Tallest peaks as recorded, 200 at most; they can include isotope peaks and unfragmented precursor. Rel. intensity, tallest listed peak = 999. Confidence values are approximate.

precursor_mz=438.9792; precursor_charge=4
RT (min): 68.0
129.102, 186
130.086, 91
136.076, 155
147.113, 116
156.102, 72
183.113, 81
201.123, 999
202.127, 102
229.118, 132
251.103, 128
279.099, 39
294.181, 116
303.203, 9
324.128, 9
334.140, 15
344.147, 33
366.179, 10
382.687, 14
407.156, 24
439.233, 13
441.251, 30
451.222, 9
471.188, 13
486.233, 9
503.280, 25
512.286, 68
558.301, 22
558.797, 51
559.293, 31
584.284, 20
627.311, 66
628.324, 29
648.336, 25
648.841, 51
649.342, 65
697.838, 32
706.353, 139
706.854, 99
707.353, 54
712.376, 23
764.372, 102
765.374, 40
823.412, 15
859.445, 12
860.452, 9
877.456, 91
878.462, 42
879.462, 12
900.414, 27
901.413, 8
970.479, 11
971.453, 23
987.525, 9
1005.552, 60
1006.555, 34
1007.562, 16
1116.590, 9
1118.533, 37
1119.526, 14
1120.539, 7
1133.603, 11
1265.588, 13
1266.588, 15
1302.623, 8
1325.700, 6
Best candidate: IDIDYQKLHDAFFK
Assignment confidence: 99%
Elemental formula: C83H121N19O23
Monoisotopic mass: 1751.8883 Da
Precursor mass error: -0.3 ppm
Cleavages seen: 12 of 13
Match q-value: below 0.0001
Source protein: Splicing factor 3B subunit 2 (Sf3b2, Q3UJB0)
Residues: 547-560
Protein's organism: Mus musculus
Ion assignments:
mz,ion
129.10,y1-H2O
130.09,y1-NH3
136.08,immonium Y
147.11,y1
201.12,a2
202.13,a2 iso1
229.12,b2
251.10,int(DY-CO)
279.10,int(DY)
294.18,y2
324.13,int(HDA)
334.14,int(DAF)
344.15,int(DID)
366.18,int(LHD)
382.69,y6 2+
407.16,int(DYQ)
441.25,y3
503.28,y8 2+
512.29,y4
558.30,y9-H2O 2+
558.80,y9-NH3 2+
627.31,y5
648.84,y10 2+
649.34,y10 2+ iso1
697.84,y11-NH3 2+
706.35,y11 2+
706.85,y11 2+ iso1
707.35,y11 2+ iso2
764.37,y6
765.37,y6 iso1
859.45,y7-H2O
860.45,y7-H2O iso1
877.46,y7
878.46,y7 iso1
879.46,y7 iso2
1005.55,y8
1006.56,y8 iso1
1007.56,y8 iso2
1116.59,y9-NH3
1133.60,y9

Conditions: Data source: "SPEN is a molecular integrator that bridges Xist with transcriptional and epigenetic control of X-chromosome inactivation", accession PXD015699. Source species: Mus musculus. The digestion used trypsin. Acquisition details: instrument Q Exactive HF-X, fragmentation HCD.